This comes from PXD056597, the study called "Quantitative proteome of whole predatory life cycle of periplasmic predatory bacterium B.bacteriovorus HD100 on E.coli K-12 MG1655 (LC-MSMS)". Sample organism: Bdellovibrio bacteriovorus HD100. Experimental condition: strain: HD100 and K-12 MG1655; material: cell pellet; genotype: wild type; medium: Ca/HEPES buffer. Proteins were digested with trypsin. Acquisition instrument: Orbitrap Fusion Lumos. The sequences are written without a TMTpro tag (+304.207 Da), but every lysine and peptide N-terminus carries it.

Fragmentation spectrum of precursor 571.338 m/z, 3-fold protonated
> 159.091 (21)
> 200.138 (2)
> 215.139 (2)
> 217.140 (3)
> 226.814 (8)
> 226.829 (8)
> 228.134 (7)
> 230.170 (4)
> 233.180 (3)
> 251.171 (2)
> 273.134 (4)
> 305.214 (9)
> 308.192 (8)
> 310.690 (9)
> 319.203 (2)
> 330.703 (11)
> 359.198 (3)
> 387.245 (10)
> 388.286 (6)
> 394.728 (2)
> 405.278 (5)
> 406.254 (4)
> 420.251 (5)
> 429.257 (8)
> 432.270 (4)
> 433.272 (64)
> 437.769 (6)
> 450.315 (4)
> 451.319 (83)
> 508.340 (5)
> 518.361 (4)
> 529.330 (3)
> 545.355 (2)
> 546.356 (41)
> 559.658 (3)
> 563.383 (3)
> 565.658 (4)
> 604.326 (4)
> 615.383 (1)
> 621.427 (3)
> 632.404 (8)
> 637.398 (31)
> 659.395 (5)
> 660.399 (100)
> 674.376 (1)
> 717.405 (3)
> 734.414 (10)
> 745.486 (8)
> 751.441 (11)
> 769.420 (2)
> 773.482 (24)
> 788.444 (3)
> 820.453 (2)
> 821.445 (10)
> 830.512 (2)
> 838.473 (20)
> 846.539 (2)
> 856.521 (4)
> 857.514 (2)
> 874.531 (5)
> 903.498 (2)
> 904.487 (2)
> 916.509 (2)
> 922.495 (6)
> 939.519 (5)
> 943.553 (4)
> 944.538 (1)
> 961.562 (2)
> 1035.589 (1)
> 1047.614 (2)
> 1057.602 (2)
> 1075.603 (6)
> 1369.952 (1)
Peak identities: immonium W at 159.09; internal LN-CO at 200.14; internal LT at 215.14; internal LN at 228.13; cleaved tag at 305.21; y2-NH3++ at 310.69; y2++ at 319.20; a1 at 405.28; b1 at 433.27; y1 at 451.32; a2 at 518.36; b2-NH3 at 529.33; b2 at 546.36; parent-NH3+++ at 565.66; a3 at 632.40; y2 at 637.40; b3 at 660.40; y3-NH3 at 734.41; a4 at 745.49; y3 at 751.44; b4 at 773.48; y4-NH3 at 821.45; y4 at 838.47; a5 at 846.54; b5-H2O at 856.52; b5 at 874.53; y5-NH3 at 922.50; y5 at 939.52; b6-H2O at 943.55; b6-NH3 at 944.54; b6 at 961.56; a7 at 1047.61; b7-H2O at 1057.60; b7 at 1075.60
Suggested sequence: QLNLTSNWK [confident, 99%]
Calculated monoisotopic mass: 1710.9914 Da
From protein: Pyruvate carboxylase (Bd3861, Q6MGR3)
Location: 482-490
Measured neutral mass: 1710.992 Da